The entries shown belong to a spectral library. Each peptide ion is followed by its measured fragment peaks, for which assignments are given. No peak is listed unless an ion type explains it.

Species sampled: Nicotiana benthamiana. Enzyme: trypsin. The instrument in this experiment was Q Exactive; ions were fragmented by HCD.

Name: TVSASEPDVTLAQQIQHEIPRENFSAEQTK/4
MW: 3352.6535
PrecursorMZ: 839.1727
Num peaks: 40
159.076 102 int. SA
173.128 855 a2
199.071 45 int. SE-H2O
201.123 317 b2
213.086 134 int. PD
215.138 50 int. TL
217.081 83 int. SE
227.102 56 int. EP
228.097 80 int. SAS-H2O
243.133 45 int. EI
246.107 48 int. SAS
248.159 45 y2
270.144 66 b3-H2O
288.156 67 b3
312.155 93 int. PDV
341.181 52 b4-H2O
557.255 50 b6-H2O
653.821 74 y11²⁺
710.366 60 y12²⁺
774.885 46 y13²⁺
823.431 90 y21³⁺
843.412 69 y14²⁺
856.437 83 y22³⁺
907.445 61 y15²⁺
927.142 486 y24³⁺
927.471 999 y24³⁺ iso1
999.162 69 y26³⁺
999.497 148 y26³⁺ iso1
1028.014 59 y17²⁺
1051.850 80 y28³⁺
1052.184 193 y28³⁺ iso1
1083.523 46 y18-NH3²⁺
1092.047 113 y18²⁺
1127.560 196 y19²⁺
1184.106 138 y20²⁺
1234.638 243 y21²⁺
1284.159 86 y22²⁺
1306.621 58 y11
1341.676 53 y23²⁺
1390.202 279 y24²⁺
Estimated confidence: high